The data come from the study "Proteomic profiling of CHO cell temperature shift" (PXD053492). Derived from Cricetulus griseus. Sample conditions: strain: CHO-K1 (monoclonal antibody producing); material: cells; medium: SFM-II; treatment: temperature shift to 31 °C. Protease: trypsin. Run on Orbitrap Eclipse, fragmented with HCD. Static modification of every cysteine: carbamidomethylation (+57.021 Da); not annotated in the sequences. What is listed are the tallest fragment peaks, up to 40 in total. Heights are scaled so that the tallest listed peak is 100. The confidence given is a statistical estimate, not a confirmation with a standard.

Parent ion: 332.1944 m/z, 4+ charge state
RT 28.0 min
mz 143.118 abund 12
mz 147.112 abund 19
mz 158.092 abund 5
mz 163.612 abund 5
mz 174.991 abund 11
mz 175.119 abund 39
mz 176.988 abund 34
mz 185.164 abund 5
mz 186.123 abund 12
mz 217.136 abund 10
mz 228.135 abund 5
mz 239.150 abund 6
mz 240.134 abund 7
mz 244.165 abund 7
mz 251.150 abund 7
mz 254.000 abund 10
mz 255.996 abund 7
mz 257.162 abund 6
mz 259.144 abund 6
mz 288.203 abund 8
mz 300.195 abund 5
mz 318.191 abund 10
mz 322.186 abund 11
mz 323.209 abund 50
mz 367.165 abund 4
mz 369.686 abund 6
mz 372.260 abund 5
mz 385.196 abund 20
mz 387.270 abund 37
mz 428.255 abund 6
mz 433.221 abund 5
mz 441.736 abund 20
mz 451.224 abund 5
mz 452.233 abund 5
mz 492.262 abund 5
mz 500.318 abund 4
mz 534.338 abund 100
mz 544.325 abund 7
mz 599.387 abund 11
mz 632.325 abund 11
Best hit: GKAPEMIVQKPK
Confidence: 0.90
PTMs: none
Precursor mass error: -3.9 ppm
Matched intensity: 15%
Observed mass: 1324.748 Da
Order not fixed by the main ion series: G1-K2, P4-I7
Fragment assignments:
y1 147.11
b2 186.12
b3-H2O 239.15
b3-NH3 240.13
y2 244.17
b3 257.16
y5++ 300.20
y3 372.26
y4 500.32
y5 599.39